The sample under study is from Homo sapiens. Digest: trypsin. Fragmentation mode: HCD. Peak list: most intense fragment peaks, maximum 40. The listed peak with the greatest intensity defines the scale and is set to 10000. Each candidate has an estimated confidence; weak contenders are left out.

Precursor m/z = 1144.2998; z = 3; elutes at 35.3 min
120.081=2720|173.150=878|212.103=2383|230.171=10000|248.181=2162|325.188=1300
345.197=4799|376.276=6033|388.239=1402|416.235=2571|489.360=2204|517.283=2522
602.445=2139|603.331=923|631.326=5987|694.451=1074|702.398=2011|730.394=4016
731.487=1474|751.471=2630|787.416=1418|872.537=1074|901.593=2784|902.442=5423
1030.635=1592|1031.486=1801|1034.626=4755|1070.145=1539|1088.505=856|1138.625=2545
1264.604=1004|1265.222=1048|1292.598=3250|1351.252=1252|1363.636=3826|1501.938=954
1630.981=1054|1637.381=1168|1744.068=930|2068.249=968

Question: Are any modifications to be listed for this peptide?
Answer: Yes, modified as follows: a TMT 6/10/11-plex tag on the N-terminus, a TMT 6/10/11-plex tag on K19 and a TMT 6/10/11-plex tag on K26.

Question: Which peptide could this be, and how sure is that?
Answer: (+229.16)-DATNVGDEGGFAPNILENK(+229.16)EGLELLK(+229.16) (prob. 99%)

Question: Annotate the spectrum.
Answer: {"Imm-F": 120.081, "internal PN": 212.103, "cleaved tag": 230.171, "internal PNI": 325.188, "b1": 345.197, "y1": 376.276, "a2": 388.239, "b2": 416.235, "y2": 489.360, "b3": 517.283, "y3": 602.445, "a4": 603.331, "b4": 631.326, "y8^2": 694.451, "a5": 702.398, "b5": 730.394, "y4": 731.487, "y9^2": 751.471, "b6": 787.416, "y11^2": 872.537, "y6": 901.593, "b7": 902.442, "y7": 1030.635, "b8": 1031.486, "y14^2": 1034.626, "y15^2": 1070.145, "b9": 1088.505, "p-NH3^3": 1138.625, "a11": 1264.604, "y19^2": 1265.222, "b11": 1292.598, "y21^2": 1351.252, "b12": 1363.636, "y9": 1501.938, "y10": 1630.981, "y11": 1744.068, "y14": 2068.249}